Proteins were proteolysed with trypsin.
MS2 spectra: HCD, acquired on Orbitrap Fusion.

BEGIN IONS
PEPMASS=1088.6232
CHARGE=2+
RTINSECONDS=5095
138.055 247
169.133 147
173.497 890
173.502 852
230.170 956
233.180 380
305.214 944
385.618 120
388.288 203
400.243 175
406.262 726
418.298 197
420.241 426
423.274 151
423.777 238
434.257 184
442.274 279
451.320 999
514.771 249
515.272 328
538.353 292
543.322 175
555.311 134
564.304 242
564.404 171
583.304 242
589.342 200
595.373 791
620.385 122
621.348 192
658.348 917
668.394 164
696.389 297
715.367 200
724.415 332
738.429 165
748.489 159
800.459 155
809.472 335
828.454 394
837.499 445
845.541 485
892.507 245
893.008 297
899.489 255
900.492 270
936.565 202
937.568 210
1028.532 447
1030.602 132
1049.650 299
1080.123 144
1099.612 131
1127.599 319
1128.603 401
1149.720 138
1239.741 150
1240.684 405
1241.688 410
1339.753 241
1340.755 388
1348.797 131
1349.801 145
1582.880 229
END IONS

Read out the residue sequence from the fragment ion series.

For precursor m/z 1088.6232 and charge 2+: neutral mass 2175.232 Da.

y series from the C-terminal end, starting value H2O + H+ (19.018):
y1 451.320: +432.302 = K(+304.21)
y2 538.353: +87.033 = S
y3 595.373: +57.020 = G
y4 724.415: +129.042 = E
y5 837.499: +113.084 = L/I
y6 936.565: +99.066 = V
y7 1049.650: +113.085 = L/I
y 1348.797: +299.147 = maybe L/I + W; order not shown
Final y -> MH+: 827.44 = a gap, not read here

b ions, from the N-terminus, starting at a proton (1.007):
b1 406.262: +405.255 = T with the terminal +304.21
b2 543.322: +137.060 = H
b3 658.348: +115.026 = D
b4 715.367: +57.019 = G
b5 828.454: +113.087 = L/I
b6 899.489: +71.035 = A
b7 1028.532: +129.043 = E
b8 1127.599: +99.067 = V
b9 1240.684: +113.085 = L/I
b10 1339.753: +99.069 = V

The match is (tmtpro)-THDGLAEVLVLEGSK(tmtpro) (calculated mass 2175.240 Da). Telling L from I takes more than these masses.

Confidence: secure, 99%
Peak assignments: 305.214 intact tag, 406.262 b1, 451.320 y1, 514.771 b7++, 538.353 y2, 543.322 b2, 564.304 b8++, 595.373 y3, 658.348 b3, 715.367 b4, 724.415 y4, 800.459 a5, 828.454 b5, 837.499 y5, 899.489 b6, 900.492 b6 iso1, 936.565 y6, 937.568 y6 iso1, 1028.532 b7, 1049.650 y7, 1080.123 p-NH3++, 1099.612 a8, 1127.599 b8, 1128.603 b8 iso1, 1240.684 b9, 1241.688 b9 iso1, 1339.753 b10, 1340.755 b10 iso1, 1348.797 y10, 1349.801 y10 iso1